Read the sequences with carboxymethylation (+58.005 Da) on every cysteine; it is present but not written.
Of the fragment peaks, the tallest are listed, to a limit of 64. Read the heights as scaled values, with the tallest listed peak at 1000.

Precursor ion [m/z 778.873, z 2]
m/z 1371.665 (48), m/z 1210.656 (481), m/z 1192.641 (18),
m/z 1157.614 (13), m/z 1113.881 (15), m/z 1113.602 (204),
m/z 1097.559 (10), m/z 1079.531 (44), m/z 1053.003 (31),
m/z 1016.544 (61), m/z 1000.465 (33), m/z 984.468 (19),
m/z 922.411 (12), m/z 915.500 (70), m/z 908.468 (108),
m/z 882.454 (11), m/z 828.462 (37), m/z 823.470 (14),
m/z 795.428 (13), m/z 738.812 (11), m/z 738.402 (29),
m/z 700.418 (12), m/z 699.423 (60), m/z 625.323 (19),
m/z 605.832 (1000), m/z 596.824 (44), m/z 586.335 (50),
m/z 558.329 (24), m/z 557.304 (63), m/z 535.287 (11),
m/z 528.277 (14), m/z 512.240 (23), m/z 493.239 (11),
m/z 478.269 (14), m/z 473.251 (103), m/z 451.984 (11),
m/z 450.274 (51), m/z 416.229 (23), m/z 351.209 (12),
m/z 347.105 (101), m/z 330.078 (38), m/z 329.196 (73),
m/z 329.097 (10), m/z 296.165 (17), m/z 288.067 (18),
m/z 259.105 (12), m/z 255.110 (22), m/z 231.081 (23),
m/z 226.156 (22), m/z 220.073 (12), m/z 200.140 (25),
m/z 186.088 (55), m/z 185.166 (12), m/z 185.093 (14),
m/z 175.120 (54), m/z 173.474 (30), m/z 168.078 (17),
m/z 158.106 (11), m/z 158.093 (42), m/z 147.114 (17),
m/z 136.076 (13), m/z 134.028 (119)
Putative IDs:
1. NACPPTSELLGSPGR | secure
Modifications: only the fixed ones | Explained intensity: 76% | Cleavages seen: 12 of 14 | Precursor neutral mass: 1555.731 Da | Stretches of unproven order: N1-A2, P13-G14
Peak labels:
158.093	a2
168.078	b2-H2O
175.120	y1
185.093	SP internal
186.088	b2
296.165	PPT internal
329.097	b3-H2O
329.196	y3
330.078	b3-NH3
347.105	b3
416.229	y4
473.251	y5
512.240	PPTSE internal
557.304	y11++
586.335	y6
596.824	y12-H2O++
605.832	y12++
625.323	PPTSEL internal
699.423	y7
828.462	y8
915.500	y9
1016.544	y10
1113.602	y11
1192.641	y12-H2O
1210.656	y12
1371.665	y13

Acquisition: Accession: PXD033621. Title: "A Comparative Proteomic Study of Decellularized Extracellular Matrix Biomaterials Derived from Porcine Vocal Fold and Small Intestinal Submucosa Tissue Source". Sample source (organism): Sus scrofa. Conditions of this sample: material: small intestinal submucosa; treatment: decellularized (commercial). The proteins had been digested by trypsin. Instrument used: Orbitrap Fusion.